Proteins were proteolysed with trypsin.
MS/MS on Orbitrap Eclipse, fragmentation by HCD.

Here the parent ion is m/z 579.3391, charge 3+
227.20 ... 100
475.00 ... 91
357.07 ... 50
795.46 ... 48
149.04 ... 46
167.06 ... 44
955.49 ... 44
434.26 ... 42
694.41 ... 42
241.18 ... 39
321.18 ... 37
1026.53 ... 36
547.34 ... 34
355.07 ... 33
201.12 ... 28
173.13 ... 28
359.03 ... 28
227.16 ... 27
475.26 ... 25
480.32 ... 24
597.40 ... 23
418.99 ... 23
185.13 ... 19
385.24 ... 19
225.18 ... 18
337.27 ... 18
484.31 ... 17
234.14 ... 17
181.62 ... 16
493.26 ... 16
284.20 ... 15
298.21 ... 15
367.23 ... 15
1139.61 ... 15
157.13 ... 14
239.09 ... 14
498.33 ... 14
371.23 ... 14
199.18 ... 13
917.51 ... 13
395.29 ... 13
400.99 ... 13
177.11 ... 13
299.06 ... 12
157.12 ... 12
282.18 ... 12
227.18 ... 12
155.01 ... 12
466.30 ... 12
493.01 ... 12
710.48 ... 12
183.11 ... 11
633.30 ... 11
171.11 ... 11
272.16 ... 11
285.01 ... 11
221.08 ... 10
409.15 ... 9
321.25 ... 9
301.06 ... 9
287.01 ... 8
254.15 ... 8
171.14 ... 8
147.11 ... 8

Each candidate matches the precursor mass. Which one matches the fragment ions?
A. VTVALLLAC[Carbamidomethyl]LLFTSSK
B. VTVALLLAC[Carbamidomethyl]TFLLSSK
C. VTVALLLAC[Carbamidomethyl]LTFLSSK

Selected: B, VTVALLLAC[Carbamidomethyl]TFLLSSK.

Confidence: very high
Explained peaks:
147.11  y_1
173.13  a_2
183.11  b_2-H2O
201.12  b_2
234.14  y_2
254.15  int TVA-H2O
272.16  int TVA
282.18  b_3-H2O
284.20  int VAL
298.21  int ALL
321.18  y_3
371.23  b_4
385.24  int TVAL
409.15  int C[Carbamidomethyl]TF
434.26  y_4
466.30  b_5-H2O
484.31  b_5
547.34  y_5
597.40  b_6
694.41  y_6
710.48  b_7
795.46  y_7
955.49  y_8
1026.53  y_9
1139.61  y_10